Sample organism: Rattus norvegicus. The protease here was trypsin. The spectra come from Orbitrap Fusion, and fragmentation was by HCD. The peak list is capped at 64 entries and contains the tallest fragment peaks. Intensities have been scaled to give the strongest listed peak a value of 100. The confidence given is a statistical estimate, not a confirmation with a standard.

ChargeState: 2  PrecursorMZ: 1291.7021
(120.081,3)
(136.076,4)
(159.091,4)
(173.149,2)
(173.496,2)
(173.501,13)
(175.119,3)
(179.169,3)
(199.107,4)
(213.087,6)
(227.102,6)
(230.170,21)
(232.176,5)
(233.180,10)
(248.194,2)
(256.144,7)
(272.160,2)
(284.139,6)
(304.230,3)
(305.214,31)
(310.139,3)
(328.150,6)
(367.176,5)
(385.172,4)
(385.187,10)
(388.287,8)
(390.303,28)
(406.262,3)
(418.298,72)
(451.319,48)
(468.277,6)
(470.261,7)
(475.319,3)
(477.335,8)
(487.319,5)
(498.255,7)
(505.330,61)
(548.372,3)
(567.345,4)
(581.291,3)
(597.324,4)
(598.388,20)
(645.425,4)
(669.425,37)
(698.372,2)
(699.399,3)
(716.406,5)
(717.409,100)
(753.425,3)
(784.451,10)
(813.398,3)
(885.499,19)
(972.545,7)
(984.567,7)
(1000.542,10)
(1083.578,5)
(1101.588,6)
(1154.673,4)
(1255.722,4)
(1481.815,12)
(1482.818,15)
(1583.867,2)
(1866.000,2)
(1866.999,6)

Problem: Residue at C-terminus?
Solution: Lysine, written K.

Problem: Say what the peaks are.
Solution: 120.08 Imm-F, 159.09 Imm-W, 199.11 int. TP, 213.09 int. PD, 227.10 int. PE, 256.14 int. PW-CO, 272.16 int. TGL, 284.14 int. PW, 305.21 cleaved tag, 310.14 int. PDP, 328.15 int. TPE, 367.18 int. PWT-H2O, 385.17 int. PETG, 385.19 int. PWT, 390.30 a1, 418.30 b1, 451.32 y1, 477.34 a2, 487.32 b2-H2O, 498.26 int. PETGL, 505.33 b2, 597.32 int. PETGLV, 598.39 y2, 669.43 y3, 699.40 b4-H2O, 717.41 b4, 784.45 y4, 885.50 y5, 972.55 a6, 984.57 y6, 1000.54 b6, 1083.58 b7-H2O, 1101.59 b7, 1154.67 y8, 1255.72 y9, 1481.82 y11, 1482.82 y11 isotope, 1866.00 y14

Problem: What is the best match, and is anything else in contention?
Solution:
1) [+304.2071]-LSPDPWTPETGLVTDAFK[+304.2071] (0.99)

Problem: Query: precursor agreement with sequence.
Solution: The calculated m/z equals 1291.7035; accordingly, the error equals -1.1 ppm.